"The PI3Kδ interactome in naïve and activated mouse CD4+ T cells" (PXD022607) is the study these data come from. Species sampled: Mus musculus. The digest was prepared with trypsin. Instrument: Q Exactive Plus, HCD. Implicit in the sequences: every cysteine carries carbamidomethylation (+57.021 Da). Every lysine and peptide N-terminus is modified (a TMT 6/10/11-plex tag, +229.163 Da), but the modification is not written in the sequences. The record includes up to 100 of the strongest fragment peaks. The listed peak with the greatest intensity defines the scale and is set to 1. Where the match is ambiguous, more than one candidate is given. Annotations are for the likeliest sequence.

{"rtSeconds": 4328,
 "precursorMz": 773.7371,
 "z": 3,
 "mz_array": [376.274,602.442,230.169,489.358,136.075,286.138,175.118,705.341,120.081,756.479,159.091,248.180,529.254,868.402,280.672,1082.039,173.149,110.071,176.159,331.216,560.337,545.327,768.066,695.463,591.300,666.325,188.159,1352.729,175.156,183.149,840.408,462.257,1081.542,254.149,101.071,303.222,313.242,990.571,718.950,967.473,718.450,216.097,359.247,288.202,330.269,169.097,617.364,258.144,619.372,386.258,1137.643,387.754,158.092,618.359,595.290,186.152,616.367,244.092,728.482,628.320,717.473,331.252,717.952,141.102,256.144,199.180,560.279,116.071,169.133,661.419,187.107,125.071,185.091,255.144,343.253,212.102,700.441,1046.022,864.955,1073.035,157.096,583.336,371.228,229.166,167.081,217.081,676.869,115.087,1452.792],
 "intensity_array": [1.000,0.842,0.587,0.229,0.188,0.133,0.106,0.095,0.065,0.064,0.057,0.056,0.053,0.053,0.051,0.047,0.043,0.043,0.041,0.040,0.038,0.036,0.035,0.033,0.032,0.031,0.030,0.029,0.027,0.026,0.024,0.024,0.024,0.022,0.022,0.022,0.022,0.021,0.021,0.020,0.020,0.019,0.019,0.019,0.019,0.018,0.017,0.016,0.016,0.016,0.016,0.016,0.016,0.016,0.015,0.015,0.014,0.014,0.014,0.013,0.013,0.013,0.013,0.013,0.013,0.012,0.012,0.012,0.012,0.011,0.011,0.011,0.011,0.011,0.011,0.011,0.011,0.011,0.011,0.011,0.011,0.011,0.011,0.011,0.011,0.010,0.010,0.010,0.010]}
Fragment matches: {"y1": 175.12, "y3": 661.42, "y4 2+": 387.75, "y6": 990.57, "y7": 1137.64, "y9": 1352.73, "y9 2+": 676.87, "y12 2+": 864.96, "b1": 331.22, "b2": 462.26, "b3": 591.30, "b4": 705.34, "b5": 868.40, "b6": 967.47, "y1-NH3": 158.09, "a1": 303.22, "a5": 840.41, "precursor-NH3 3+": 768.07, "Q immonium": 101.07, "F immonium": 120.08, "Y immonium": 136.08, "tag ion": 230.17}
Potential peptides:
1. TMENYVSQFSEIKER | 0.99
Elemental formula: C96[13C]8H165N23[15N]2O32S
Precursor error: -3.8 ppm
Intensity explained: 29%
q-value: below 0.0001
From protein: Bridging integrator 2 (Bin2, D3Z6Q9)
Position in protein: 124-138
Protein's organism: Mus musculus
Precursor neutral mass: 2318.189 Da
Residues whose order the peaks leave open: S7-Q8, S10-E11, K13-E14